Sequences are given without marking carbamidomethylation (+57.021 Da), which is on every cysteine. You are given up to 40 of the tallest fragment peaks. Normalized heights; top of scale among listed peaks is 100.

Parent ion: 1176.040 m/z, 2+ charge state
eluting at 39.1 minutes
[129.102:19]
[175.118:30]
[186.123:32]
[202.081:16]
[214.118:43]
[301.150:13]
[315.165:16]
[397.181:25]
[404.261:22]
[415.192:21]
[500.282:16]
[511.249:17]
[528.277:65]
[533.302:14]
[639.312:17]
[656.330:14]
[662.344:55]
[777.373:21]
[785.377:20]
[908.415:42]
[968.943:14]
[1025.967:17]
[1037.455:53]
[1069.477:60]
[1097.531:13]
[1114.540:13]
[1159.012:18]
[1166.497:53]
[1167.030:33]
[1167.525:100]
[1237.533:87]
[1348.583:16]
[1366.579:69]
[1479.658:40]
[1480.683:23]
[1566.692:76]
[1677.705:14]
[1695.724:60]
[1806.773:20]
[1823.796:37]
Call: NVSNLQESLEAEEMDEETKR 99%
Molecular formula: C94H155N27O41S | Theoretical neutral mass: 2350.0594 Da | Backbone bonds with an ion: 17 of 19 | Protein: Zinc finger FYVE domain-containing protein 1 (ZFYVE1, Q9HBF4) | Residues: 122-141 | Taxon: Homo sapiens | Observed mass: 2350.065 Da
Fragment matches: 1167.525: parent-17^2; 1237.533: y10; 1566.692: y13; 1366.579: y11; 528.277: b5; 1069.477: y18^2; 1695.724: y14; 662.344: y5; 1037.455: y8; 1166.497: y9; 214.118: b2; 908.415: y7; 1479.658: y12; 1823.796: y15; 1167.030: parent-18^2; 186.123: a2; 175.118: y1; 397.181: b4-18; 404.261: y3; 415.192: b4; 777.373: y6; 785.377: b7; 1806.773: y15-17; 639.312: b6-17; 511.249: b5-17; 1025.967: y17^2; 202.081: internal SN; 315.165: internal SNL; 500.282: a5; 656.330: b6; 533.302: y4; 968.943: y16^2; 1114.540: b10; 301.150: b3

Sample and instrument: This one is from Homo sapiens. Fragmented by HCD.